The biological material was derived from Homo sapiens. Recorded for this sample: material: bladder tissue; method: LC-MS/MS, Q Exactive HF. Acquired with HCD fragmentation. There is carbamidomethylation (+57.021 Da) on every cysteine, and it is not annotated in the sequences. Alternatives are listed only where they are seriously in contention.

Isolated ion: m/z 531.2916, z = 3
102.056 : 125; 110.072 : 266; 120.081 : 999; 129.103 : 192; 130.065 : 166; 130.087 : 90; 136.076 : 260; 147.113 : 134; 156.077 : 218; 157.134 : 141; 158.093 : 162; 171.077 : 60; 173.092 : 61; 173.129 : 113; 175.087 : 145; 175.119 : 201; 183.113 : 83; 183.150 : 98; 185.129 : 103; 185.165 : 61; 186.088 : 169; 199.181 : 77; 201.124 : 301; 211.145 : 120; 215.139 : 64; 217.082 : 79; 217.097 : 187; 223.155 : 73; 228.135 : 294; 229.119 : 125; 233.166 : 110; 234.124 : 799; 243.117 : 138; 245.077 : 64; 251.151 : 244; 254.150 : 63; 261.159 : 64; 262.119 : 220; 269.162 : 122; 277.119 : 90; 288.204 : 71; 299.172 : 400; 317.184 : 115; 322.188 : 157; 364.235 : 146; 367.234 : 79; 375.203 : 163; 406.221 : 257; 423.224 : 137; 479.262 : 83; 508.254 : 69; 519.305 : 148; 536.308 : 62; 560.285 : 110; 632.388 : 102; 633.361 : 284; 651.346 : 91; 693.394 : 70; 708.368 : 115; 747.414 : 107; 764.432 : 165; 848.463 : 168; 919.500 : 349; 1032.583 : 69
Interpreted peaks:
m/z 156.077: y1 +H
m/z 269.162: y2 +L
m/z 406.221: y3 +H
m/z 519.305: y4 +I
m/z 632.388: y5 +I
m/z 747.414: y6 +D
m/z 848.463: y7 +T
m/z 919.500: y8 +A
m/z 1032.583: y9 +I
m/z 262.119: b2 +NF
m/z 375.203: b3 +L
m/z 560.285: b5 +NA
m/z 251.151: y2-H2O
m/z 234.124: a2
m/z 299.172: internal LNA
m/z 364.235: internal IIH
m/z 479.262: internal DIIH
m/z 110.072: immonium H
m/z 120.081: immonium F
Rank 1: NFLNAIATDIIHLH (99%)
Backbone bonds with an ion: 11 of 13; From protein: ATP-binding cassette sub-family F member 3 (ABCF3, Q9NUQ8); Taxon: Homo sapiens; Observed mass: 1590.853 Da; Order taken from the database: N1-F2, N4-A5